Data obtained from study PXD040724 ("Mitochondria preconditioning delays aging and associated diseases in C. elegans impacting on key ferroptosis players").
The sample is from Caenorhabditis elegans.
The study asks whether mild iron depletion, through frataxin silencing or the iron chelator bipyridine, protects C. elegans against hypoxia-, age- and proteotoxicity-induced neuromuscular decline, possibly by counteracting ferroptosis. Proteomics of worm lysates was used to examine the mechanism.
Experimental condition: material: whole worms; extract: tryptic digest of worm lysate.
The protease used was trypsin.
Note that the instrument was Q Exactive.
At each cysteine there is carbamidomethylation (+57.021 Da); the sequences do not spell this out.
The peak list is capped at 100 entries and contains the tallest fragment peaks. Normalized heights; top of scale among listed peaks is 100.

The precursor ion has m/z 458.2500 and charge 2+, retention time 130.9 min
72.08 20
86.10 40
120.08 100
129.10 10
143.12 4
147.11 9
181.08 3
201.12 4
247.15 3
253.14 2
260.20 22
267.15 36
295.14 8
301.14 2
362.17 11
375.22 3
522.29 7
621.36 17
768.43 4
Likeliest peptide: FFVFDLK, probability 99%
Mods: none | Formula: C48H66N8O10 | Monoisotopic mass: 914.4902 Da | Bonds covered: 6 of 6 | Organism: Caenorhabditis elegans | Neutral mass: 914.485 Da | Order taken from the database: none
Annotation:
| m/z | ion |
|---|---|
| 147.11 | y_1 |
| 260.20 | y_2 |
| 375.22 | y_3 |
| 522.29 | y_4 |
| 621.36 | y_5 |
| 768.43 | y_6 |
| 295.14 | b_2 |
| 129.10 | y_1-H2O |
| 267.15 | a_2 |
| 247.15 | int(FV) |
| 362.17 | int(VFD) |
| 72.08 | imm(V) |
| 86.10 | imm(L/I) |
| 120.08 | imm(F) |